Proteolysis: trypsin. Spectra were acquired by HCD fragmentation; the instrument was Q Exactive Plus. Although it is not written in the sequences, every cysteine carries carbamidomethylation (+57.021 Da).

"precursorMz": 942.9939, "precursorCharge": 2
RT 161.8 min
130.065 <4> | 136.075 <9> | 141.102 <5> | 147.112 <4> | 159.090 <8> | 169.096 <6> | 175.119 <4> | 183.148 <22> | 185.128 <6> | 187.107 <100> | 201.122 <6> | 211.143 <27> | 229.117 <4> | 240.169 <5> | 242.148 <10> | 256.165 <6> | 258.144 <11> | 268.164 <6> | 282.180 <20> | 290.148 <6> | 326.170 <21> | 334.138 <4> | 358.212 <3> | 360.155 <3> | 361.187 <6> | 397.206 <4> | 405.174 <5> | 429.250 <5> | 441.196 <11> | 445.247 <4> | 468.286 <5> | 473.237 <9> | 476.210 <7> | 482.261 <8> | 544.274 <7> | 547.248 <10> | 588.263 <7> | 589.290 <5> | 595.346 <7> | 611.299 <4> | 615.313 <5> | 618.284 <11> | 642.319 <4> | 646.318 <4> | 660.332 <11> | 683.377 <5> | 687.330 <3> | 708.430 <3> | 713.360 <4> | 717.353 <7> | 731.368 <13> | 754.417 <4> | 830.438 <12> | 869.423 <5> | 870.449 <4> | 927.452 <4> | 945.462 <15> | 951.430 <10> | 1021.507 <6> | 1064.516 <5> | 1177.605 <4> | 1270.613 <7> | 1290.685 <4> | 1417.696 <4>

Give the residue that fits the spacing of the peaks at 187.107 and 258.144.
The separation is 71.037, consistent with alanine (A) at residue mass 71.037.

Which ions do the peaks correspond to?
187.11 y2 +PA, 258.14 y3 +A, 185.13 b2 +IA, 256.17 b3 +A, 589.29 b6 +FAD, 660.33 b7 +A, 731.37 b8 +A, 830.44 b9 +V, 945.46 b10 +D, 1417.70 b14, 169.10 y2-18, 642.32 b7-18, 713.36 b8-18, 927.45 b10-18, 242.15 AAV internal, 282.18 PLA internal, 290.15 AAF internal, 326.17 DPI internal, 334.14 FAD internal, 358.21 FPL internal, 360.16 DFP internal, 361.19 AAFA internal, 405.17 AFAD internal, 429.25 FPLA internal, 441.20 DPID internal, 473.24 PIDF internal, 683.38 PIDFPL internal

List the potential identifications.
IAAFADAAVDPIDFPLAPA 99%

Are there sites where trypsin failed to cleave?
It has none.

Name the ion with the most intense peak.
m/z 187.107 is y2: the last 2 residues (PA), charge 1+.

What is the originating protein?
Acetyl-CoA acetyltransferase, mitochondrial (Acat1, Q8QZT1), residues 309 to 327.

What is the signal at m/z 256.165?
The ion observed at m/z 256.165 is b3. It represents the first 3 residues (IAA), charge 1+.